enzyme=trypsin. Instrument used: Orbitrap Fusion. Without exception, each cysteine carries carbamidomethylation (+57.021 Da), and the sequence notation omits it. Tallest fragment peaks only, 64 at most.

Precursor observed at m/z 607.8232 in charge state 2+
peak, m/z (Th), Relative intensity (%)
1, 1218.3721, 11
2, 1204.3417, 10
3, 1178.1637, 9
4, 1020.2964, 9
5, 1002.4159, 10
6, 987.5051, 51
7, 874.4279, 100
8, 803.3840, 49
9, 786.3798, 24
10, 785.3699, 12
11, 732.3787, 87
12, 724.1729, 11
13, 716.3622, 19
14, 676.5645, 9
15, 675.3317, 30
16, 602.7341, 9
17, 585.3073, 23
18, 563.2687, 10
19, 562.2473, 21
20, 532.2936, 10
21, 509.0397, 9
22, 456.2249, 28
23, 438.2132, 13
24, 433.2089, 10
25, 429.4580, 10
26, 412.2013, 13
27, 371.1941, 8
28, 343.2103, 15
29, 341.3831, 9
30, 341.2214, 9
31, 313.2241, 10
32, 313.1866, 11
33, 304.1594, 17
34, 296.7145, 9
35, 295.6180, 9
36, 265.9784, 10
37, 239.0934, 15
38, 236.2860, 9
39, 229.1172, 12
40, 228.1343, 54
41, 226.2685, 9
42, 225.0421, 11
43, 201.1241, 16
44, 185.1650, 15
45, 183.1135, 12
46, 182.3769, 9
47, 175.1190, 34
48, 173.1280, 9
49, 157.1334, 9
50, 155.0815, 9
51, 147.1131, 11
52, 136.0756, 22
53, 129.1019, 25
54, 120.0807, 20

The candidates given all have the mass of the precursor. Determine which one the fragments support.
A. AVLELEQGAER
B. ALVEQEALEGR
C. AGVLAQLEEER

Result: C, AGVLAQLEEER.

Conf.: almost certain
Peak labels: 175.12: y1 +R | 304.16: y2 +E | 433.21: y3 +E | 562.25: y4 +E | 675.33: y5 +L | 803.38: y6 +Q | 874.43: y7 +A | 987.51: y8 +L | 228.13: b3 +AGV | 341.22: b4 +L | 785.37: y6-18 | 313.22: a4 | 313.19: int. LAQ | 371.19: int. QLE